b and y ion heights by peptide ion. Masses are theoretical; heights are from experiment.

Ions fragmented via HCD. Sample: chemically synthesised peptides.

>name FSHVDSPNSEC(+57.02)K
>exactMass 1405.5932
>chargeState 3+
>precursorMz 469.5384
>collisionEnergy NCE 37
307.143 (100.0) (y2) / 523.218 (50.6) (y4) / 673.294 (45.8) (b6) / 372.167 (42.7) (b3) / 637.261 (29.8) (y5) / 147.113 (29.2) (y1) / 586.262 (24.1) (b5) / 471.235 (10.4) (b4) / 367.661 (7.0) (y6^2) / 293.635 (6.9) (b5^2)
436.186 (6.4) (y3)
END

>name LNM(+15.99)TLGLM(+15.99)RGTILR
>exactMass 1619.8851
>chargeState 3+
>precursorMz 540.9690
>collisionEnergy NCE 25
697.386 (100.0) (y12^2) / 623.869 (82.3) (y11^2) / 516.803 (81.4) (y9^2) / 573.345 (46.3) (y10^2) / 754.408 (44.6) (y13^2) / 228.134 (36.9) (b2) / 375.170 (11.8) (b3) / 488.292 (6.2) (y8^2) / 431.750 (4.9) (y7^2) / 476.217 (4.4) (b4)
175.119 (3.7) (y1) / 589.301 (2.5) (b5) / 358.232 (2.1) (y6^2) / 559.356 (2.0) (y5) / 759.407 (1.8) (b7) / 531.775 (1.2) (b9^2) / 288.203 (0.6) (y2) / 401.287 (0.5) (y3) / 502.335 (0.5) (y4)
END

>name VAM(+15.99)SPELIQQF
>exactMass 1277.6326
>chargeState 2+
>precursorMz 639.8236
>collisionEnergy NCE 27
166.086 (100.0) (y1) / 744.360 (76.5) (b7) / 857.444 (64.4) (b8) / 294.145 (49.4) (y2) / 405.180 (47.8) (b4) / 985.502 (28.6) (b9) / 631.276 (24.7) (b6) / 422.203 (21.8) (y3) / 1113.561 (21.2) (b10) / 874.467 (15.5) (y7)
318.148 (9.1) (b3) / 171.113 (7.1) (b2)
END